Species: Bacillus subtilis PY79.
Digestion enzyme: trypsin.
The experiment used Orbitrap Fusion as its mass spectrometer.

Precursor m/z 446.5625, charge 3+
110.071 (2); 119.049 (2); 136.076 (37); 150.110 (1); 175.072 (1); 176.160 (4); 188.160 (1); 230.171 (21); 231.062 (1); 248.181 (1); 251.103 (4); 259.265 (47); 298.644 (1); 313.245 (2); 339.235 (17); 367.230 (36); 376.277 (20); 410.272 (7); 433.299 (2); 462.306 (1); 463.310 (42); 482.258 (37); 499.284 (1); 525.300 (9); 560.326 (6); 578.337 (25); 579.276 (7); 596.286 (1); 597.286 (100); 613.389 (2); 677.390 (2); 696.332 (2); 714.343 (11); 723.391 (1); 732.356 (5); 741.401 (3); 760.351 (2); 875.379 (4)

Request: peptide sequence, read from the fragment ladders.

For the precursor at m/z 446.5625 in charge state 3+, the neutral mass is 1336.666 Da.

From the C-terminus, the y series, with water plus one proton (19.018) as its origin:
y1 376.277: +357.259 = K(+229.16)
y2 463.310: +87.033 = S
y3 578.337: +115.027 = D
y4 741.401: +163.064 = Y
Between the last y ion and the whole peptide (MH+): 596.27 = unidentified residues

b series (read from the N-terminus; start 1.007, a proton):
b1 367.230: +366.223 = H with the terminal +229.16
b2 482.258: +115.028 = D
b3 597.286: +115.028 = D
b4 760.351: +163.065 = Y
b5 875.379: +115.028 = D
Beyond the last b ion, up to the whole peptide (MH+, less water): 444.28 = a gap that may be K(+229.16) + S (this step gives no order)

The peptide comes out as [TMT6plex]-HDDYDSK[TMT6plex], calculated mass 1336.666 Da.

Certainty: very strong, 99%
Annotation:
| m/z | ion |
|---|---|
| 110.071 | immonium H |
| 136.076 | immonium Y |
| 230.171 | cleaved tag |
| 231.062 | internal DD |
| 339.235 | a1 |
| 367.230 | b1 |
| 376.277 | y1 |
| 463.310 | y2 |
| 482.258 | b2 |
| 560.326 | y3-H2O |
| 578.337 | y3 |
| 579.276 | b3-H2O |
| 597.286 | b3 |
| 723.391 | y4-H2O |
| 732.356 | a4 |
| 741.401 | y4 |
| 760.351 | b4 |
| 875.379 | b5 |